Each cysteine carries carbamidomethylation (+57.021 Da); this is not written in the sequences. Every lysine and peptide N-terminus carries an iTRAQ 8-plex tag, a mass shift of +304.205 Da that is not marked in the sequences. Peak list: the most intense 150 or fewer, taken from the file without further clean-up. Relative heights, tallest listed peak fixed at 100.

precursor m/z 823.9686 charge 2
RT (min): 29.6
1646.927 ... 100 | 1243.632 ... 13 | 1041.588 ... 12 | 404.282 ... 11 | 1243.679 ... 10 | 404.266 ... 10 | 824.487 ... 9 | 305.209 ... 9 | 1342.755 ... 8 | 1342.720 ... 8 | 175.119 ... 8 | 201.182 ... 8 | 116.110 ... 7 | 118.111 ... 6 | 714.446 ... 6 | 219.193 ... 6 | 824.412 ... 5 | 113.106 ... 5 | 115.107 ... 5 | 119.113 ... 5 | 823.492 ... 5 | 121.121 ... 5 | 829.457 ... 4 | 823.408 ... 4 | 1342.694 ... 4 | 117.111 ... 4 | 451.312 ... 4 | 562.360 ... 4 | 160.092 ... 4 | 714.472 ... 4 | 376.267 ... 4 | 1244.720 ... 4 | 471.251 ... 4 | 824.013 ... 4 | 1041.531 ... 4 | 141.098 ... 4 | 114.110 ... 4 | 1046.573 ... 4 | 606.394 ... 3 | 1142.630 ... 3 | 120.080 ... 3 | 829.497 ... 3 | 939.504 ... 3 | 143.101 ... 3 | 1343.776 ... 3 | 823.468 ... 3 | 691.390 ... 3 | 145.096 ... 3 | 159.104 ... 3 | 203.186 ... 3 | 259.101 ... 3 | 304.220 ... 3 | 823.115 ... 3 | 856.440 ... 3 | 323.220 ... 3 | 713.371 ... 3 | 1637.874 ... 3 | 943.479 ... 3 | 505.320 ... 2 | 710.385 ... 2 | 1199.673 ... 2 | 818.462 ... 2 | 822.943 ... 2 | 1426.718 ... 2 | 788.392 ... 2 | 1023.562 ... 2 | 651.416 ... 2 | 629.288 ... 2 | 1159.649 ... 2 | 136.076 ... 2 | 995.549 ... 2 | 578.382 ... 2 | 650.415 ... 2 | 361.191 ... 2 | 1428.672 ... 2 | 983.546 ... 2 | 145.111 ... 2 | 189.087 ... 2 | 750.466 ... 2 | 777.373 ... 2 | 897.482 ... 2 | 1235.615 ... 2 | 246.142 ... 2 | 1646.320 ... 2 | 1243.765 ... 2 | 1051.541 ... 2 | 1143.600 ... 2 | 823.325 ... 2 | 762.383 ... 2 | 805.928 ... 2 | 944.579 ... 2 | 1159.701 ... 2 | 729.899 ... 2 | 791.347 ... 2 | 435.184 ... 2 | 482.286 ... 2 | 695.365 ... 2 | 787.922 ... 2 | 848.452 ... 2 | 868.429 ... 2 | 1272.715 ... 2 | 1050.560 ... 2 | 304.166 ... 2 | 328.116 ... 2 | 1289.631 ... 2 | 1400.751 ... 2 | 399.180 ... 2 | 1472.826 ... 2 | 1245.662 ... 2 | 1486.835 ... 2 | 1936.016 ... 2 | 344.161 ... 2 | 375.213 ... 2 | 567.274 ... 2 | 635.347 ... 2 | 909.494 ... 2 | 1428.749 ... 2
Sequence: VTTPDDLILAER
Conf.: confident, 99%
Runners-up: nothing close
Calculated monoisotopic mass: 1645.9194 Da; Explained intensity: 42%
Peak identities:
  175.119 y1
  304.166 y2
  714.446 y6
  1243.632 y11
  404.282 b1
  505.320 b2
  818.462 b5
  1046.573 b7
  1159.649 b8
  1272.715 b9
  1343.776 b10
  1472.826 b11
  471.251 y4-NH3
  1023.562 y9-H2O
  578.382 a3
  1646.927 precursor
  113.106 tag reporter
  114.110 tag reporter
  115.107 tag reporter
  116.110 tag reporter
  117.111 tag reporter
  118.111 tag reporter
  119.113 tag reporter
  121.121 tag reporter

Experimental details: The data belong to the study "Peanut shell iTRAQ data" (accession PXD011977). The biological source of the sample is Arachis hypogaea. Sample conditions: run type: fraction series; material: shell; extract: high-pH reversed-phase peptide fraction; itraq channels: mixed treatment conditions. Peptides were produced with trypsin as the protease. The mass spectrometer used for acquisition was TripleTOF 5600.